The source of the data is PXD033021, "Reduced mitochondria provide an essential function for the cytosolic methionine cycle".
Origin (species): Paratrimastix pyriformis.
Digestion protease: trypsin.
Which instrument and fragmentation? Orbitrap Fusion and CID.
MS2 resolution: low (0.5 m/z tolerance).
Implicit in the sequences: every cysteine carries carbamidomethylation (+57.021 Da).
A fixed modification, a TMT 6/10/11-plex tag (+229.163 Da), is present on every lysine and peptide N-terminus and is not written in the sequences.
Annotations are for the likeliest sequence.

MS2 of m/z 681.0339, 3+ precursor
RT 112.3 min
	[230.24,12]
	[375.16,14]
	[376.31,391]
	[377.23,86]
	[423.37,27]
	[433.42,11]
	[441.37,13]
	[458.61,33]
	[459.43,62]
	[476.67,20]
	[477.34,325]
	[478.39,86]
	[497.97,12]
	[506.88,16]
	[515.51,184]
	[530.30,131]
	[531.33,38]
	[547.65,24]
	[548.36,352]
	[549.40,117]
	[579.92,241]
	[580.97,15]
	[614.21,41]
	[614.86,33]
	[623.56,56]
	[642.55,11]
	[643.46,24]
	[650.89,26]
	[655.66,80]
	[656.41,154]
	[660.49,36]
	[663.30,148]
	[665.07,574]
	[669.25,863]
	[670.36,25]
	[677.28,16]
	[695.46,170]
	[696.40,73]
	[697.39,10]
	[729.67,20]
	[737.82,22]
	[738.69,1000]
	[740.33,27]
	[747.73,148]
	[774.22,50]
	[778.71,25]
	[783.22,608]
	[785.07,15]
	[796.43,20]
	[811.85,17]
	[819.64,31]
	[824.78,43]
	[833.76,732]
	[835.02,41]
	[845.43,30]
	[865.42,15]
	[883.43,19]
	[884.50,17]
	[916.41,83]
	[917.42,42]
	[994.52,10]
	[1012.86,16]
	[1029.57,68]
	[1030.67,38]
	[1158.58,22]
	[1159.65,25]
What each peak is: 376.31 is y1; 377.23 is y1+i; 477.34 is y2; 478.39 is y2+i; 515.51 is b8²⁺; 530.30 is y3-H2O; 548.36 is y3; 549.40 is y3+i; 579.92 is b9²⁺; 623.56 is b10²⁺; 660.49 is b4; 665.07 is b11-H2O²⁺; 695.46 is y4; 696.40 is y4+i; 738.69 is b12-H2O²⁺; 747.73 is b12²⁺; 783.22 is b13²⁺; 833.76 is b14²⁺; 845.43 is b6; 916.41 is b7; 917.42 is b7+i; 1029.57 is b8; 1030.67 is b8+i; 1158.58 is b9
Putative IDs:
#1 LDSDNAAIESTFATK (99%)
PTMs: only the fixed ones; Chemical formula: C83[13C]8H147N19[15N]2O31; Calculated mass: 2040.0781 Da; Error: +0.9 ppm; Explained intensity: 72%; Backbone bonds with an ion: 10 of 14; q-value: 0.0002; Organism: Paratrimastix pyriformis; Measured neutral mass: 2040.080 Da; Stretches of unproven order: L1-D4, N5-A6